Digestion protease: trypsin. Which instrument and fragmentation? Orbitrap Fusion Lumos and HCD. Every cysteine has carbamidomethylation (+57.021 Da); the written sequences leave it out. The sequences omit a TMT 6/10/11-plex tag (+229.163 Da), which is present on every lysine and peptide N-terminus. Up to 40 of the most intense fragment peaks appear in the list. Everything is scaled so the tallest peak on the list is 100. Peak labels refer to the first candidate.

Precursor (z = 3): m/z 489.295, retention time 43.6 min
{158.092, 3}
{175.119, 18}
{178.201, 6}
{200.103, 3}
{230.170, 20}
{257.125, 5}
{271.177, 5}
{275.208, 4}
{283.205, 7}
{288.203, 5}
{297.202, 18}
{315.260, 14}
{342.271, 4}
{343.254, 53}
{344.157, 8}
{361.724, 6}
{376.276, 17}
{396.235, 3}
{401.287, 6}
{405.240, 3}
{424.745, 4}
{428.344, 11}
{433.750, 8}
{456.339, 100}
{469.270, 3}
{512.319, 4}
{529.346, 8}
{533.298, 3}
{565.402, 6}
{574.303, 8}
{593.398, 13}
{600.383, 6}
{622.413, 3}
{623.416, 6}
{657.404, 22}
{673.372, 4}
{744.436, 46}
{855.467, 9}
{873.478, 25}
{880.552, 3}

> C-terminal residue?
Residue: arginine (R).

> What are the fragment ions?
y1 +R	175.119
y2 +L	288.203
y3 +I	401.287
y4 +Q	529.346
y5 +A	600.383
y6 +G	657.404
y7 +S	744.436
y8 +E	873.478
b1 +I	343.254
b2 +I	456.339
b3 +H	593.398
b3++	297.202
b4++ +E	361.724
b5++ +S	405.240
b6++ +G	433.750
b7++ +A	469.270
b8++ +Q	533.298
y1-NH3	158.092
y2-NH3	271.177
y4-NH3	512.319
y8-H2O	855.467
b5-H2O++	396.235
b6-H2O++	424.745
a1	315.260
a2	428.344
a3	565.402
int. AQ	200.103
int. GAQ	257.125
int. SGAQ	344.157
whole tag	230.170

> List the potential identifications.
IIHESGAQILR
Match probability: 0.99
Could also be: none close